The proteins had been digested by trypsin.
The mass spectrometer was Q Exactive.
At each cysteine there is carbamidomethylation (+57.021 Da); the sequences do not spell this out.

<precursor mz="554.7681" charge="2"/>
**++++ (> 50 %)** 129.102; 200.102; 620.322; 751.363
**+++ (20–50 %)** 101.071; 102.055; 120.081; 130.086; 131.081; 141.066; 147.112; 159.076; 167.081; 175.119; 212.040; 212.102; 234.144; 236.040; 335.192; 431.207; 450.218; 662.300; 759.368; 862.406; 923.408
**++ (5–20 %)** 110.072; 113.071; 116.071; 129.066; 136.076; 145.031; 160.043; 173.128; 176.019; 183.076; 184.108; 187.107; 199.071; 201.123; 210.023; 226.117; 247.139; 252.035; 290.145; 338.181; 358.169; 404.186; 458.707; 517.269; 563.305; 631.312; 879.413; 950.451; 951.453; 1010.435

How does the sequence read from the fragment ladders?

From precursor m/z 554.7681 and charge 2+, the neutral mass comes to 1107.522 Da.

In the y series, reading runs from the C-terminus and begins at water plus a proton (19.018):
y1 147.112: +128.094 = K
y2 234.144: +87.032 = S
y3 335.192: +101.048 = T
y4 450.218: +115.026 = D
y5 563.305: +113.087 = L/I
y6 620.322: +57.017 = G
y7 751.363: +131.041 = M
y8 879.413: +128.050 = Q
y9 950.451: +71.038 = A
Last y ion to MH+: 158.08 = a gap that could be A + S, or G + T

b series, N-terminal residue first, counted from a proton (1.007):
b2 159.076: +158.069 = a gap that could be A + S, or G + T
b4 358.169: +199.093 = a gap that could be A + Q

These singly charged ions give only part of the sequence: [158.069 Da]AQMGLDTSK. L stands for leucine or isoleucine, which have the same mass.

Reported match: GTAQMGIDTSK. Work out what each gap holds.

- GT: calculated 158.069, observed 158.069
Whole peptide: calculated 1107.523 Da, measured 1107.522.

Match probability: 99%
Identified fragments:
751.363  y7
620.322  y6
129.102  y1-H2O
200.102  int. AQ
159.076  b2
212.102  b3-H2O
147.112  y1
335.192  y3
141.066  b2-H2O
450.218  y4
234.144  y2
130.086  y1-NH3
131.081  a2
101.071  immonium Q
431.207  y8-H2O++
879.413  y8
563.305  y5
950.451  y9
358.169  b4